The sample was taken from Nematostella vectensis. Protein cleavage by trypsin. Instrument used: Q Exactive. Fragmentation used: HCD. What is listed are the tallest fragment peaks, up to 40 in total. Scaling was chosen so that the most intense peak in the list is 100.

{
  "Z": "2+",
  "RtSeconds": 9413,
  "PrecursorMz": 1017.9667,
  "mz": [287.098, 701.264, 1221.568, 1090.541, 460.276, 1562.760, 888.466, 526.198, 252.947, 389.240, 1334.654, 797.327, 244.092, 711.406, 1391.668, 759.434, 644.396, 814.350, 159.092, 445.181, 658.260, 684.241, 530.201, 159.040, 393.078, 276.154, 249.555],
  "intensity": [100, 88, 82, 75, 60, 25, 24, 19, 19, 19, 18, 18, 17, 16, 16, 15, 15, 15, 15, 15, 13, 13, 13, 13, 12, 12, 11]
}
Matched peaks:
y2 276.154
y3 389.240
y4 460.276
y6 644.396
y7 759.434
y8 888.466
y10 1090.541
y11 1221.568
y12 1334.654
y13 1391.668
y15 1562.760
b1 159.040
b2 287.098
b4 530.201
b6 701.264
b7 814.350
b6-NH3 684.241
b7-NH3 797.327
a3 445.181
imm(W) 159.092
Peptide: [Carbamyl]-DQWGNGLMAMEDALALEK
Probability correct: 90%
Modifications: carbamylation on the N-terminus; Molecular formula: C86H135N23O30S2; Theoretical neutral mass: 2033.9187 Da; Cleavages seen: 14 of 17; Protein: Ferritin (NEMVEDRAFT_v1g123261, A7SM22); Residues: 79-96; Organism: Nematostella vectensis; Observed mass: 2033.919 Da; Stretches of unproven order: A9-M10, A13-L14, E17-K18